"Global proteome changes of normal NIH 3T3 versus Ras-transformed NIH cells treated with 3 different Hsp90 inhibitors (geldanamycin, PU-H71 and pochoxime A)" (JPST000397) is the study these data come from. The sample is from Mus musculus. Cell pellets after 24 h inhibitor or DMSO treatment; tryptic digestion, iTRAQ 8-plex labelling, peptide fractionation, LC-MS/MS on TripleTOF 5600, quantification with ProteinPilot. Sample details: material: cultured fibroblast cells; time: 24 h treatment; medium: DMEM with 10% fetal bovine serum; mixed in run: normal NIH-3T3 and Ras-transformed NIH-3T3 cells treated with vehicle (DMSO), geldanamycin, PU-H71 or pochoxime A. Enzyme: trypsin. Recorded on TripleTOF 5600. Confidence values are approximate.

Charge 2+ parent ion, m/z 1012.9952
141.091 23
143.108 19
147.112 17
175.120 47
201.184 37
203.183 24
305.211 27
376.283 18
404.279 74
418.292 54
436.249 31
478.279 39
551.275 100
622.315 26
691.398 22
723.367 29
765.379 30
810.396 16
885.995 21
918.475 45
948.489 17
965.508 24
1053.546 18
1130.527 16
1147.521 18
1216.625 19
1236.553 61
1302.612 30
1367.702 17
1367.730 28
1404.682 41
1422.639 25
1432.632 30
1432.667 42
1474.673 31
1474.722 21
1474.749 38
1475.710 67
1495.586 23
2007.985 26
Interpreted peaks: y1+ +R = 175.120 | y4+ +FGV = 478.279 | y7+ +ASE = 765.379 | y9+ +SI = 965.508 | y12+ +SYS = 1302.612 | y14+ +AT = 1474.722 | b1+ +[iTRAQ8plex]-M = 436.249 | b2+ +D = 551.275 | b3+ +A = 622.315 | b4+ +T = 723.367 | b5+ +S = 810.396 | b8+ +YSS = 1147.521 | y9-NH3+ = 948.489 | whole tag = 305.211
Top hit: [iTRAQ8plex]-MDATSYSSIASEFGVR
Confidence: high, 99%
Modifications: an iTRAQ 8-plex tag on the N-terminus
Backbone bonds with an ion: 10 of 15
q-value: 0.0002
Source protein: Protein disulfide-isomerase TMX3 (Tmx3, Q8BXZ1)
Location: 85-100
Taxon: Mus musculus
Measured neutral mass: 2023.976 Da
Residues whose order the peaks leave open: Y6-S7, A10-E12, F13-V15